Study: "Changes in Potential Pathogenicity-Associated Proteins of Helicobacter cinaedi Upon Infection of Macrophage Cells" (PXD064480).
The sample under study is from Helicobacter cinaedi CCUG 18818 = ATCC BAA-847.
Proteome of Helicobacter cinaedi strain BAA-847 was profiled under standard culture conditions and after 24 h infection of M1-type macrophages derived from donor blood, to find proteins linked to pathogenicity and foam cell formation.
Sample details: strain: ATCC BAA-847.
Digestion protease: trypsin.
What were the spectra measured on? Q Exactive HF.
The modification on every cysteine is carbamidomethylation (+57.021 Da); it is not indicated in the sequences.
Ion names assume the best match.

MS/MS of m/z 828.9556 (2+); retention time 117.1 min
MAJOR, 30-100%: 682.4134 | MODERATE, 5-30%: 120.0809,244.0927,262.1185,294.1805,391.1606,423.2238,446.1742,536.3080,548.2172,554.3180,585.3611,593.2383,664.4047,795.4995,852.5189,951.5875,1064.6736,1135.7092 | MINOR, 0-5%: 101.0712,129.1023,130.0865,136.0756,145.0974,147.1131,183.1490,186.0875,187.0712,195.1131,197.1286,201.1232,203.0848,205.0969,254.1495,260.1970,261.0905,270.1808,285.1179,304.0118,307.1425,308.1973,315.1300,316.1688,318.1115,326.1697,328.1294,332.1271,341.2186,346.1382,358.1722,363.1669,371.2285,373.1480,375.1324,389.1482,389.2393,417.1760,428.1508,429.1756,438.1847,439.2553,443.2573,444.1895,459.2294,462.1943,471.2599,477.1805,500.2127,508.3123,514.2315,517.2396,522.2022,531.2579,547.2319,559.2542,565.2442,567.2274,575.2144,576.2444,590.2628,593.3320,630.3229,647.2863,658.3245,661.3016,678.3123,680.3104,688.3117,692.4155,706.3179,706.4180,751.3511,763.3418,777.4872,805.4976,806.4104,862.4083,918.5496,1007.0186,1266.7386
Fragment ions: 120.0809: immonium F, 129.1023: y1-H2O, 130.0865: y1-NH3, 147.1131: y1, 187.0712: GE internal, 195.1131: PP internal, 197.1286: PV internal, 203.0848: MA internal, 205.0969: b2, 244.0927: GGE internal, 260.1970: y2, 261.0905: EM internal, 262.1185: b3, 270.1808: IVG internal, 294.1805: PPV internal, 308.1973: LPP internal, 316.1688: MAI internal, 318.1115: GEM internal, 326.1697: PVE internal, 332.1271: EMA internal, 341.2186: AIVG internal, 363.1669: a4, 371.2285: y3-H2O, 373.1480: b4-H2O, 375.1324: GGEM internal, 389.1482: GEMA internal, 389.2393: y3, 391.1606: b4, 423.2238: PPVE internal, 439.2553: PVEL internal, 522.2022: b5, 536.3080: PPVEL internal, 565.2442: a6, 585.3611: y5, 593.2383: b6, 664.4047: y6-H2O, 682.4134: y6, 688.3117: b7-H2O, 706.3179: b7, 777.4872: y7-H2O, 795.4995: y7, 852.5189: y8, 862.4083: b9, 951.5875: y9, 1064.6736: y10, 1135.7092: y11, 1266.7386: y12
Candidate: FGGEMAIVGLPPVELK (0.99)
Modified residues: none | Elemental formula: C77H125N17O21S | Monoisotopic mass: 1655.8957 Da | Mass error: +0.6 ppm | Backbone bonds with an ion: 13 of 15 | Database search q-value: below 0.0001 | Observed mass: 1655.897 Da